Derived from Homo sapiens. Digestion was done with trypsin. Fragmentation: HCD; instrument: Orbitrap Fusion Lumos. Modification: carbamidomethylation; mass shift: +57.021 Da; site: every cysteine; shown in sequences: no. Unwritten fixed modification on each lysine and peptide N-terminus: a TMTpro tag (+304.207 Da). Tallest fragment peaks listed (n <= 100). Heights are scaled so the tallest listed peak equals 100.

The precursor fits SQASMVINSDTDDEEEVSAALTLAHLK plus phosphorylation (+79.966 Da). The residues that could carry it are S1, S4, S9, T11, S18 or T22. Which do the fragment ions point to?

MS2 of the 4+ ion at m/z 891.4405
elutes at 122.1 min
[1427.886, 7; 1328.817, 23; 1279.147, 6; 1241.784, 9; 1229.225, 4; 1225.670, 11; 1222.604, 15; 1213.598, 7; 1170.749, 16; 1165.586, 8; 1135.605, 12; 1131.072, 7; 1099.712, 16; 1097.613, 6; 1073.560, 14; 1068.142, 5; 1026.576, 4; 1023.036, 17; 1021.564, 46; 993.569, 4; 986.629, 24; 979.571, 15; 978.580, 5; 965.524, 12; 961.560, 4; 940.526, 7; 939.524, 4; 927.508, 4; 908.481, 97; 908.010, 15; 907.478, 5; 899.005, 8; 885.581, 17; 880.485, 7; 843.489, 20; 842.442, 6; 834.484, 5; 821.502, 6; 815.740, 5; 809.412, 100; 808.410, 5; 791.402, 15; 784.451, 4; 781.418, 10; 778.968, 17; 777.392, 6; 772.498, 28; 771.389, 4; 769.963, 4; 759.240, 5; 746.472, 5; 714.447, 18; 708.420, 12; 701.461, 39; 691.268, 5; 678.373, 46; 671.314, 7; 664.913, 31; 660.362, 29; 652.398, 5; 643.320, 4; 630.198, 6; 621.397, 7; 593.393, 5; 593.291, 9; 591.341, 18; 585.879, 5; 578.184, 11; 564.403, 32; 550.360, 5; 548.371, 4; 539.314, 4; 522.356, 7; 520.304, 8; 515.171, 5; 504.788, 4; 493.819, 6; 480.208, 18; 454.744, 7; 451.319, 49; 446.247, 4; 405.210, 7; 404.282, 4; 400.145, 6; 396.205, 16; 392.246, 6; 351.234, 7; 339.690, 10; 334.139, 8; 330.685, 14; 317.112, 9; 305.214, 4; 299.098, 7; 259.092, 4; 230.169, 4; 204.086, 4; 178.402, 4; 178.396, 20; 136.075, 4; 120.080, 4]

The residue carrying it is S9: SQASMVINS(+79.97)DTDDEEEVSAALTLAHLK. The evidence from y17²⁺ at 1073.560 and y18²⁺ at 1131.072 fits S9 and not T11. The fragment evidence, b4 at 678.373, b5 at 809.412 and b6 at 908.481, agrees with S9 but not with S4. Supporting ion data: b4 at 678.373, b5 at 809.412 and b6 at 908.481. Fit: S9, not S1.

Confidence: 95%
Runners-up: SQASMVINSDT(+79.97)DDEEEVSAALTLAHLK: 5%
Annotation (top candidate): 451.319 is y1, 564.403 is y2, 701.461 is y3, 351.234 is y3²⁺, 772.498 is y4, 885.581 is y5, 986.629 is y6, 493.819 is y6²⁺, 1099.712 is y7, 550.360 is y7²⁺, 1170.749 is y8, 585.879 is y8²⁺, 1241.784 is y9, 621.397 is y9²⁺, 1328.817 is y10, 664.913 is y10²⁺, 1427.886 is y11, 714.447 is y11²⁺, 778.968 is y12²⁺, 843.489 is y13²⁺, 908.010 is y14²⁺, 965.524 is y15²⁺, 1023.036 is y16²⁺, 1073.560 is y17²⁺, 1131.072 is y18²⁺, 392.246 is b1, 520.304 is b2, 591.341 is b3, 678.373 is b4, 809.412 is b5, 908.481 is b6, 1021.564 is b7, 1135.605 is b8, 769.963 is y12-H2O²⁺, 834.484 is y13-H2O²⁺, 899.005 is y14-H2O²⁺, 1165.586 is y19-H3PO4²⁺, 1222.604 is y20-H3PO4²⁺, 1279.147 is y21-H3PO4²⁺, 660.362 is b4-H2O, 791.402 is b5-H2O, 781.418 is a5, 880.485 is a6, 993.569 is a7, 259.092 is internal EE, 305.214 is whole tag